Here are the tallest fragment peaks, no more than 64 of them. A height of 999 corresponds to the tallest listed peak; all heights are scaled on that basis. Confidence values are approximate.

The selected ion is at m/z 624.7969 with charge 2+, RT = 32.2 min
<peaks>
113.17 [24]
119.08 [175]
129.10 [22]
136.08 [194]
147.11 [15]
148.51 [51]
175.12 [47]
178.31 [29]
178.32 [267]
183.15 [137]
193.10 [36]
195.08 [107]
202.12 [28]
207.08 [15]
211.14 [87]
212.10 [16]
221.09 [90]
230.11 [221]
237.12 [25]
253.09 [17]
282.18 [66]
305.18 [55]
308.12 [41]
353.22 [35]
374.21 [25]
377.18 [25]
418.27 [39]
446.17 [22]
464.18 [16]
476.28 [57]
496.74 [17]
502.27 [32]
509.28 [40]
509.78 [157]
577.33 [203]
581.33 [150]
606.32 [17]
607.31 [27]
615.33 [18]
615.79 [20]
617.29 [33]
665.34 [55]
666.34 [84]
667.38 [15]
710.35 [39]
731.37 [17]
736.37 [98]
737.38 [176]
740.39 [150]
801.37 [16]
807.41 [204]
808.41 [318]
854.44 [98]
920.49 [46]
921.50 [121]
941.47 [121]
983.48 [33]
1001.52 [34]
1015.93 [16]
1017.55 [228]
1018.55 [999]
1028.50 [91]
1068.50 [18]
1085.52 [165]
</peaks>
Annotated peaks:
- 175.12: y1+
- 476.28: y4+
- 577.33: y5+
- 740.39: y6+
- 854.44: y7+
- 941.47: y8+
- 1028.50: y9+
- 1085.52: y10+
- 221.09: b2+
- 308.12: b3+
- 1068.50: y10-NH3+
- 193.10: a2+
- 615.79: precursor-H2O++
- 136.08: Imm-Y
Assignment: YGSSNYTSTLR [99%]
Modified residues: none; Chemical formula: C53H81N15O20; Precursor error: +0.8 ppm; Matched intensity: 23%; Backbone bonds with an ion: 8 of 10; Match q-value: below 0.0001; Observed mass: 1247.579 Da; Order not fixed by the main ion series: S8-L10
Probable co-eluting peptide: TQPLAAYQAQR [z=2] - b2+ 230.11, y3+ 374.21, y4+ 502.27, y5+ 665.34, y6+ 736.37, y7+ 807.41, y8+ 920.49, y9+ 1017.55

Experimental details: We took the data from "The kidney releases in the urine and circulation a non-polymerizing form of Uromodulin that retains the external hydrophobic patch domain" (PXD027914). The sample: organism: Homo sapiens; method: Orbitrap Fusion Lumos, trypsin digest, EThcD. Protein cleavage by trypsin. The peptide ions were fragmented by HCD.